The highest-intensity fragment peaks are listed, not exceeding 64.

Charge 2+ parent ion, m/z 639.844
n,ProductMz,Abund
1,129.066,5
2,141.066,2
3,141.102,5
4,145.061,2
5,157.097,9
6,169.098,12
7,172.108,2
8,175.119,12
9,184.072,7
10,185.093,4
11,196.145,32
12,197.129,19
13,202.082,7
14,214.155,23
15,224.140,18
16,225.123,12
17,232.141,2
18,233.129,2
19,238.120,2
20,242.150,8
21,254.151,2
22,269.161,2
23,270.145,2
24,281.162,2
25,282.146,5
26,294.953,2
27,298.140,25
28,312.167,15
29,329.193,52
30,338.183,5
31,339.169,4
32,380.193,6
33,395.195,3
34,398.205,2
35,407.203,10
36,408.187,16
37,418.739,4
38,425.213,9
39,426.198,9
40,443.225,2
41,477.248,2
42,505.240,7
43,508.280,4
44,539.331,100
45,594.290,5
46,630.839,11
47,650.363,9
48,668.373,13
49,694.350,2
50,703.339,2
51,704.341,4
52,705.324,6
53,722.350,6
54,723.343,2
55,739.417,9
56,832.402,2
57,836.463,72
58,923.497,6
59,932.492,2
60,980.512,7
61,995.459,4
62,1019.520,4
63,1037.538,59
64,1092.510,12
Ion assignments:
- y1, 175.119
- y2, 232.141
- y3, 329.193
- y5, 539.331
- y6, 668.373
- y7, 739.417
- y8, 836.463
- y8^2+, 418.739
- y9, 923.497
- y10, 980.512
- y11, 1037.538
- b2, 242.150
- b5, 443.225
- y3-17, 312.167
- y6-18, 650.363
- y11-18, 1019.520
- b2-18, 224.140
- b2-17, 225.123
- b3-18, 281.162
- b3-17, 282.146
- b4-18, 338.183
- b4-17, 339.169
- b5-18, 425.213
- b5-17, 426.198
- b7-17, 594.290
- b8-18, 722.350
- b10-18, 932.492
- a2, 214.155
- prec-18^2+, 630.839
- int PA-28, 141.102
- int GS, 145.061
- int SP-28, 157.097
- int PA, 169.098
- int GGS-18, 184.072
- int SP, 185.093
- int GGS, 202.082
- int PAE, 298.140
- int PAEP, 395.195
- int PAEPI, 508.280
Assignment: QLGGSPAEPIPGR
Conf.: 99%
Mods: none; Chemical formula: C55H91N17O18; Calculated monoisotopic mass: 1277.6728 Da; Cleavages seen: 10 of 12; Precursor neutral mass: 1277.673 Da

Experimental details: The specimen is from Homo sapiens. Tandem mass spectra were obtained by HCD.